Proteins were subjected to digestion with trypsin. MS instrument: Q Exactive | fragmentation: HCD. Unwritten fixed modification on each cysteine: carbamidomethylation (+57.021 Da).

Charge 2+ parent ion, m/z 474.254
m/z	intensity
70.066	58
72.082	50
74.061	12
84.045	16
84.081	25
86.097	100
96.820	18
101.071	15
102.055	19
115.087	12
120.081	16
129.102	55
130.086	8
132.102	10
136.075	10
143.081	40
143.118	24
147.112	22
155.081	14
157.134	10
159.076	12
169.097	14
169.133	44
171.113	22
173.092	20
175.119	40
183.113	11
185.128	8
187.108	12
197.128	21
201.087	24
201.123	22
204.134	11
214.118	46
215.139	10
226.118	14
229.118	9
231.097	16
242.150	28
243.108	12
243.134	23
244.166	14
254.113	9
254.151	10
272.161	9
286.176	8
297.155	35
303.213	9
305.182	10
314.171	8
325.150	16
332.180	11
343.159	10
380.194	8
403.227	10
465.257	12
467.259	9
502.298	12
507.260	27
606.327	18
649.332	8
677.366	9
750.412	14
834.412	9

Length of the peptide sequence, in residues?
Residues: 8.

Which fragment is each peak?
175.119 y1
403.227 y3
502.298 y4
649.332 y5
834.412 y7
171.113 b2
380.194 y6-H2O²⁺
143.118 a2
72.082 imm. V
84.045 imm. E-H2O
86.097 imm. L/I
101.071 imm. Q
102.055 imm. E

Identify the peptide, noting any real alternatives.
LGQM(ox)VVER - firm

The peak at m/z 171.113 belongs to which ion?
Identity of m/z 171.113: b2 - the first 2 residues (LG), charge 1+.

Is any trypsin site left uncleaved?
Count: 0.

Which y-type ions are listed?
y1, y3, y4, y5 and y7.

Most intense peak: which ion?
m/z 86.097 represents imm. L/I, namely the immonium ion of leucine or isoleucine.